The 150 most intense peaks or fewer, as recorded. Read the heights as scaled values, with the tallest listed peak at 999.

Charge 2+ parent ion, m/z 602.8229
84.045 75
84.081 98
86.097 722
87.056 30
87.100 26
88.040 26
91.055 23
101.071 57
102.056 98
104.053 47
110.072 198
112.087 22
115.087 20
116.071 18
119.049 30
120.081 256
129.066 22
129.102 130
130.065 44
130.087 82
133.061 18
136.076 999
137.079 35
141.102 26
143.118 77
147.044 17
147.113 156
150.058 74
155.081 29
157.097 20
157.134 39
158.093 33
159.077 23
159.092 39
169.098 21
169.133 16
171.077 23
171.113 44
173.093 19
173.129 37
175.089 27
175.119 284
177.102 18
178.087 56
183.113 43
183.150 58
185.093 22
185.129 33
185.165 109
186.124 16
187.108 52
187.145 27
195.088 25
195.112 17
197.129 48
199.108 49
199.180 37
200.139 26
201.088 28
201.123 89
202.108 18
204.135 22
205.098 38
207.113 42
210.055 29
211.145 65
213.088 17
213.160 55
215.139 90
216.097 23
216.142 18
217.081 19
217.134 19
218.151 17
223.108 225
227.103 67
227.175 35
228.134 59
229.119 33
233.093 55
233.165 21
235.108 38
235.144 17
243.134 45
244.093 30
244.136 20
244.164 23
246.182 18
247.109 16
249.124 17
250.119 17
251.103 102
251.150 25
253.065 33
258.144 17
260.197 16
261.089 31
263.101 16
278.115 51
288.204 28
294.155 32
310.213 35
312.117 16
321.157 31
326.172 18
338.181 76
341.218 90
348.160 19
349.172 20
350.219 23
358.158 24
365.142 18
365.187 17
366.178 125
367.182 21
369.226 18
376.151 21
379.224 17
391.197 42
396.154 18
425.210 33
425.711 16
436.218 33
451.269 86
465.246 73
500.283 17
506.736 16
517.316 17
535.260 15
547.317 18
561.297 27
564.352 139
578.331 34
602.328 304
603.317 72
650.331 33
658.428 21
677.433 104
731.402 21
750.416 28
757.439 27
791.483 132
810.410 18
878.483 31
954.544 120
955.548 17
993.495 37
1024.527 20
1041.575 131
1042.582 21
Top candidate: YSYNLLIYR (0.99)
Theoretical neutral mass: 1203.6288 Da
Precursor error: +2.0 ppm
Intensity explained: 43%
Backbone bonds with an ion: 8 of 8
Protein match: Warthog protein 5 (wrt-5, Q9U7D3)
Peak labels:
immonium Y: 136.076
immonium L/I: 86.097
y1: 175.119
a2: 223.108
y4: 564.352
y6: 791.483
y8: 1041.575
y7: 954.544
y5: 677.433
b2: 251.103
internal NLL: 341.218
y3: 451.269
y2: 338.181
internal NL: 228.134
b2-H2O: 233.093
internal YN: 278.115
internal YNL: 391.197
internal LL-CO: 199.180
immonium Y 13C: 137.079
internal LL: 227.175
y1-NH3: 158.093
y2-NH3: 321.157
immonium N: 87.056
immonium L/I 13C: 87.100
internal NL-CO: 200.139
immonium R-NH3: 112.087
y8 13C: 1042.582
b3-H2O: 396.154
y7 13C: 955.548
internal YN-CO: 250.119

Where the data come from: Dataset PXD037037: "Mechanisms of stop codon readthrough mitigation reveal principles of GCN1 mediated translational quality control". The study's record names Caenorhabditis elegans and Homo sapiens. Digestion was done with trypsin. Run on Q Exactive HF, fragmented with HCD.